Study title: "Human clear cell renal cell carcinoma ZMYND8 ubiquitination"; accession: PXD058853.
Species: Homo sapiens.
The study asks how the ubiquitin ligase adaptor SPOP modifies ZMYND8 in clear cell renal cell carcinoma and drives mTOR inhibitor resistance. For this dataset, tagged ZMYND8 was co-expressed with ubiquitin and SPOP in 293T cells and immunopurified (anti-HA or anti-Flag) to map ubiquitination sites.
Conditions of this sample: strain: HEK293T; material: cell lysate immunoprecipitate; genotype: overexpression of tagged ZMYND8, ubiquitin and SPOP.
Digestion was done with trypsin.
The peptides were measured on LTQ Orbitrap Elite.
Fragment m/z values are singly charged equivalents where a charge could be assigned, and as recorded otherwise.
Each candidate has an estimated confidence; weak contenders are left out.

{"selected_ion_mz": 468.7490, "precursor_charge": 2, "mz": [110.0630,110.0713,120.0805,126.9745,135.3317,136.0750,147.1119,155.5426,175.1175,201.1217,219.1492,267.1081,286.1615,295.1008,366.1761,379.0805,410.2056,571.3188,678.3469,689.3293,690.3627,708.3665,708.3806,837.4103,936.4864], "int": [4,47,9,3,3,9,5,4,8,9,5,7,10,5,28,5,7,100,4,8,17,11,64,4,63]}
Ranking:
* VEHPEVAR, probability 0.98
Chemical formula: C40H65N13O13; Calculated mass: 935.4825 Da; Error: +1.0 ppm; Intensity explained: 83%; Bond coverage: 4 of 7; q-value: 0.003; Source protein: Probable ATP-dependent RNA helicase DDX17 (DDX17, Q92841); Residues: 136-143; Peptide ends: one end was not made by the enzyme; Residues whose order the peaks leave open: P4-A7
Peak labels:
571.3188,y5
708.3806,y6
936.4864,prec
110.0713,Imm-H
366.1761,b3
690.3627,y6-H2O
286.1615,y5²⁺
201.1217,a2
175.1175,y1
410.2056,y7-H2O²⁺
267.1081,internal EH
837.4103,y7